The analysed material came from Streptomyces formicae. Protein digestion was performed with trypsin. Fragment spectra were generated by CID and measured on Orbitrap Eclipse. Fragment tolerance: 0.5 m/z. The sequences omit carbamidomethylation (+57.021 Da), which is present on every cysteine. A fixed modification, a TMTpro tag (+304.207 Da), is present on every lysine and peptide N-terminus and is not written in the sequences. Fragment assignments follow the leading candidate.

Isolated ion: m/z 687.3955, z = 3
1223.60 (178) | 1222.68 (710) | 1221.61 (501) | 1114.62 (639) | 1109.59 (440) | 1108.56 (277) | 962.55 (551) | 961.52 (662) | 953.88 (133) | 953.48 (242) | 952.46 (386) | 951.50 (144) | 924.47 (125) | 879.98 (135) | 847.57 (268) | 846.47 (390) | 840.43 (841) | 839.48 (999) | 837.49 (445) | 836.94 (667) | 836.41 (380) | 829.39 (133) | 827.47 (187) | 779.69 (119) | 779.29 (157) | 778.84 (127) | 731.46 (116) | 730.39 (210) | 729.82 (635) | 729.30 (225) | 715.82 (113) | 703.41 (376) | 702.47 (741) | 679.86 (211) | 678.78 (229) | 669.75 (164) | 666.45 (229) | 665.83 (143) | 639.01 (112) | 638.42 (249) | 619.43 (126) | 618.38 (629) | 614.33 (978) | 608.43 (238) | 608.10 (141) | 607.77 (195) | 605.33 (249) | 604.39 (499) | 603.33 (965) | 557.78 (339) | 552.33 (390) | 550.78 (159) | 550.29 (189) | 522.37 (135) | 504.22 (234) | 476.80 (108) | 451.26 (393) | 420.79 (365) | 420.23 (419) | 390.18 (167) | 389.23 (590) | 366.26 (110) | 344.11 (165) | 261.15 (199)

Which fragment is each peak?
{"389.23": "y3", "504.22": "y4", "603.33": "y5", "702.47": "y6", "839.48": "y7", "420.23": "y7 2+", "952.46": "y8", "476.80": "y8 2+", "550.29": "y9 2+", "607.77": "y10 2+", "665.83": "y11 2+", "552.33": "y14 3+", "618.38": "b3", "846.47": "b5", "961.52": "b6", "1108.56": "b7", "1221.61": "b8", "729.82": "b10 2+", "779.29": "b11 2+", "836.94": "b12 2+", "827.47": "b12-H2O 2+", "390.18": "y3 iso1", "604.39": "y5 iso1", "619.43": "b3 iso1", "703.41": "y6 iso1", "847.57": "b5 iso1", "953.48": "y8 iso1"}

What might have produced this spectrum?
1. TLVLDDFIHVVDTLR - secure, 99%